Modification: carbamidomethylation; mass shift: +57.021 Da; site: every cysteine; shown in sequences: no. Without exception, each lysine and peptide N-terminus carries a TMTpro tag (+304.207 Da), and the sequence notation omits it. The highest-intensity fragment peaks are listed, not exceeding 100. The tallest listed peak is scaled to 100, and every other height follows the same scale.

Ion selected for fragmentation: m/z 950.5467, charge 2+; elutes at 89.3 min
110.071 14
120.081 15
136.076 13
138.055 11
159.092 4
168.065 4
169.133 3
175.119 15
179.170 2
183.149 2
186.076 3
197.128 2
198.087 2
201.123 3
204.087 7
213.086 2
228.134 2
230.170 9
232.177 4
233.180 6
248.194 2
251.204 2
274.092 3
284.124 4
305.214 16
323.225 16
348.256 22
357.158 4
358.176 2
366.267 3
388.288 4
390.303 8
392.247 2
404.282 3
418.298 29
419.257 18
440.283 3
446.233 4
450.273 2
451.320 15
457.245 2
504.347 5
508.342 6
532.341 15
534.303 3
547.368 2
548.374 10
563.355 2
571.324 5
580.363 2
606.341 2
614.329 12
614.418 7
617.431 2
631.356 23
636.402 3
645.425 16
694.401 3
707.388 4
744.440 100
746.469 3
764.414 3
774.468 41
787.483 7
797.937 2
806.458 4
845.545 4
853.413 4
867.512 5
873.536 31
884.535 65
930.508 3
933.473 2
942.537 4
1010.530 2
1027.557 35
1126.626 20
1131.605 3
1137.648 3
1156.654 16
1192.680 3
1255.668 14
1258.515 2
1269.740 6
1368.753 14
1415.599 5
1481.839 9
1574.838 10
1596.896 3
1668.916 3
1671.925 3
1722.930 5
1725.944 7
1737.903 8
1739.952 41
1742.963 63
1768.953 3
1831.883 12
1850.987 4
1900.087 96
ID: NLLEVPADLPPYVR
ID confidence: confident, 99%
Other contenders: -
Theoretical neutral mass: 1899.0790 Da; Matched intensity: 50%; Bond coverage: 10 of 13; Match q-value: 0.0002; Protein match: Trophoblast glycoprotein (Tpbg, Q5PQV5); Precursor neutral mass: 1899.079 Da
Assignments: 136.076 [imm Y]; 175.119 [y1+]; 284.124 [PAD internal]; 305.214 [tag ion]; 358.176 [PPY internal]; 419.257 [b1+]; 457.245 [y8-NH3++]; 504.347 [a2+]; 532.341 [b2+]; 534.303 [y4+]; 614.329 [y5-NH3+]; 617.431 [a3+]; 631.356 [y5+]; 645.425 [b3+]; 744.440 [y6+]; 746.469 [a4+]; 774.468 [b4+]; 845.545 [a5+]; 873.536 [b5+]; 930.508 [y8+]; 1010.530 [y9-NH3+]; 1027.557 [y9+]; 1126.626 [y10+]; 1156.654 [b8+]; 1255.668 [y11+]; 1269.740 [b9+]; 1368.753 [y12+]; 1481.839 [y13+]; 1900.087 [p+]

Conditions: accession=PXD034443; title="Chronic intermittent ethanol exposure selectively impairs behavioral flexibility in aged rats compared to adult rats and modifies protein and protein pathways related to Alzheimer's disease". In terms of species, the sample is from Rattus norvegicus. The enzyme used for digestion was trypsin. Tandem mass spectra were obtained on Q Exactive HF.